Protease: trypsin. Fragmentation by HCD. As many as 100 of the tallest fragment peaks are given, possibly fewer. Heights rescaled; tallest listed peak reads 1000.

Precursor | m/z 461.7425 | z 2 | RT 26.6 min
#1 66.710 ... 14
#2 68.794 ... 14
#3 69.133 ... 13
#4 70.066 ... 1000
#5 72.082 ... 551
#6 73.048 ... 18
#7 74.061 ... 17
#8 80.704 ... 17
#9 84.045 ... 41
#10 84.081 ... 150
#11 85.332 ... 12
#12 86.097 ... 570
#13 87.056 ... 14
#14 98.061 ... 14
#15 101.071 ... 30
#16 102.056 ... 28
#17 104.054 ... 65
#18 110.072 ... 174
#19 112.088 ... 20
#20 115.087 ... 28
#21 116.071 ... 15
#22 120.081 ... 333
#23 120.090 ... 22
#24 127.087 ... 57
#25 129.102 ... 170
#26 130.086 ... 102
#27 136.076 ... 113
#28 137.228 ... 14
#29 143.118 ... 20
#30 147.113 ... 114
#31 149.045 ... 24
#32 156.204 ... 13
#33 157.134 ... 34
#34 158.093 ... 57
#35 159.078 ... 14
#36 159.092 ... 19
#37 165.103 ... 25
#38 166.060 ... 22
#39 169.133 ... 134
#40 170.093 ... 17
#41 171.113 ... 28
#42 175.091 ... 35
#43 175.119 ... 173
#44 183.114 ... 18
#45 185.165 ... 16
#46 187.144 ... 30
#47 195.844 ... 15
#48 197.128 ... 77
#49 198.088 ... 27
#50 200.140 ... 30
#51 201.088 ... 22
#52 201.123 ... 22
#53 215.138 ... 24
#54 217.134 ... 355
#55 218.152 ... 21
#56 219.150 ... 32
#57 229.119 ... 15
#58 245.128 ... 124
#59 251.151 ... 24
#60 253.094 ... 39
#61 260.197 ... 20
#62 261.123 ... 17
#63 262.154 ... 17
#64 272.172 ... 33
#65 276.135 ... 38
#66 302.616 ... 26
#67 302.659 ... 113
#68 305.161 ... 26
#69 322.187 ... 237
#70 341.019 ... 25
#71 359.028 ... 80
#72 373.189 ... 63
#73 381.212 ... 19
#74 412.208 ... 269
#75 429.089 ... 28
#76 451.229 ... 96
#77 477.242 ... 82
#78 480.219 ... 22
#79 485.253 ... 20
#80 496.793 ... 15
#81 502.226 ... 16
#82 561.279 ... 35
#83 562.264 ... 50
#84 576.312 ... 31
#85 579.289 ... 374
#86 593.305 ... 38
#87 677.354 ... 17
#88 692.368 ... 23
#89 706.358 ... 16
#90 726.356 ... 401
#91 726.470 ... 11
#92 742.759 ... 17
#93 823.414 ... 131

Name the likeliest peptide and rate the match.
VPFQEFR
Probability: 0.99

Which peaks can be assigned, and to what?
[(175.119, "y1+"), (322.187, "y2+"), (451.229, "y3+"), (579.289, "y4+"), (726.356, "y5+"), (823.414, "y6+"), (412.208, "y6++"), (197.128, "b2+"), (158.093, "y1-NH3+"), (305.161, "y2-NH3+"), (561.279, "y4-H2O+"), (562.264, "y4-NH3+"), (169.133, "a2+"), (217.134, "internal PF-CO"), (245.128, "internal PF"), (276.135, "internal FQ"), (373.189, "internal PFQ"), (502.226, "internal PFQE"), (70.066, "imm P"), (72.082, "imm V"), (84.045, "imm E-H2O"), (101.071, "imm Q"), (102.056, "imm E"), (112.088, "imm R-NH3"), (120.081, "imm F")]